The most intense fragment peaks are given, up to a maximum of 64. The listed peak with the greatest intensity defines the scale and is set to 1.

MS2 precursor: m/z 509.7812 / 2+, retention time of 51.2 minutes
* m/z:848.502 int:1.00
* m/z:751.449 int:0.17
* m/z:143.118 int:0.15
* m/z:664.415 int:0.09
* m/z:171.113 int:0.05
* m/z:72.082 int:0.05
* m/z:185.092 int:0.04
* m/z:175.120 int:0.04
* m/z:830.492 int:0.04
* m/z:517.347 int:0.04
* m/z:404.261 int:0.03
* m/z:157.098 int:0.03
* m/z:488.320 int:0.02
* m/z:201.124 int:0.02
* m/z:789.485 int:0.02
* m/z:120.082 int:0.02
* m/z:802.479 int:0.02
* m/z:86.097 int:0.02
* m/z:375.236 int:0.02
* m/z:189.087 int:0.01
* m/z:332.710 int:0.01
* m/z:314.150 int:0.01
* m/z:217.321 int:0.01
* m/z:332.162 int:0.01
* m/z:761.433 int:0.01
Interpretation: DTSNIITVR (90%)
Modified residues: none
Error: +2.3 ppm
Protein: Threonine--tRNA ligase 2, cytoplasmic (TARS3, A2RTX5)
Location: 157-165
Organism: Homo sapiens
Neutral mass: 1017.548 Da
Residues whose order the peaks leave open: D1-T2, S3-I5, T7-V8
Assignments:
imm(V) 72.082
y1+ 175.120
y4+ 488.320
y7+ 802.479
imm(L/I) 86.097
y3+ 375.236
a2+ 189.087
Apparently also in the isolation window: AVPSFLTKR [z=2] - b2+ 171.113, y3+ 404.261, y4+ 517.347, y5+ 664.415, y6+ 751.449, y7+ 848.502

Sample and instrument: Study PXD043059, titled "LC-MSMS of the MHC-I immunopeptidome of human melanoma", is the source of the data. The sample is from Homo sapiens. Conditions of this sample: extract: MHC class I immunoprecipitated peptides. The peptides were not produced by a protease digestion step. Mass spectrometer used: orbitrap.